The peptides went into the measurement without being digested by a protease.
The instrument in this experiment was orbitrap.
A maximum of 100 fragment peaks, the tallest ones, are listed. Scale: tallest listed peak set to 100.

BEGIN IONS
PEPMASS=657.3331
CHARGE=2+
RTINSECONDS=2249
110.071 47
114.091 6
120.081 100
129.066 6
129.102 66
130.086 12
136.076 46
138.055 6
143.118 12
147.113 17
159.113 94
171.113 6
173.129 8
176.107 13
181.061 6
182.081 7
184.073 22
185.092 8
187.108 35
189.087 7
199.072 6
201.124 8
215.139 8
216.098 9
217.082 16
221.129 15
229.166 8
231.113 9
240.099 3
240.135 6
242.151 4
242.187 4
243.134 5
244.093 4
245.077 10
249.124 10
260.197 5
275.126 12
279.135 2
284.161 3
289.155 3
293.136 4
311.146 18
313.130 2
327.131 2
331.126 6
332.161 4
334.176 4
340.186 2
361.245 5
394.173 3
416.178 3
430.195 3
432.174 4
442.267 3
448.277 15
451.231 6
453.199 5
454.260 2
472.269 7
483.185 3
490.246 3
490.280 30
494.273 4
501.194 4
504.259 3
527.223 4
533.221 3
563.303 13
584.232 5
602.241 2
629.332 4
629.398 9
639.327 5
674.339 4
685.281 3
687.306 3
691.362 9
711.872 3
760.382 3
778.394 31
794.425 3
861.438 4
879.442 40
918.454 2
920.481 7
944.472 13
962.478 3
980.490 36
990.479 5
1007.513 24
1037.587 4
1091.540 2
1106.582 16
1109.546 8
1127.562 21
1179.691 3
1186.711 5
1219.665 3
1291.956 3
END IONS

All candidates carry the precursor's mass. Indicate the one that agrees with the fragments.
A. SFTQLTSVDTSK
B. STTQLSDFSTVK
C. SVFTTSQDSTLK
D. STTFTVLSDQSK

Answer: C, SVFTTSQDSTLK. b and y ions matched: 1 for A, 3 for B, 12 for C and 3 for D.

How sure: firm
Fragment ions:
| m/z | ion |
|---|---|
| 120.08 | immonium F |
| 159.11 | a2 |
| 129.10 | y1-18 |
| 879.44 | y8 |
| 980.49 | y9 |
| 187.11 | b2 |
| 778.39 | y7 |
| 1127.56 | y10 |
| 147.11 | y1 |
| 448.28 | y4 |
| 221.13 | int. FT-28 |
| 563.30 | y5 |
| 130.09 | y1-17 |
| 249.12 | int. FT |
| 691.36 | y6 |
| 216.10 | int. SQ |
| 231.11 | int. FT-18 |
| 215.14 | int. TL |
| 1109.55 | y10-18 |
| 189.09 | int. TS |
| 331.13 | int. SQD |
| 361.25 | y3 |
| 260.20 | y2 |
| 432.17 | int. TSQD |
| 674.34 | y6-17 |
| 334.18 | b3 |
| 242.19 | y2-18 |
| 861.44 | y8-18 |
| 244.09 | int. QD |
| 962.48 | y9-18 |
| 760.38 | y7-18 |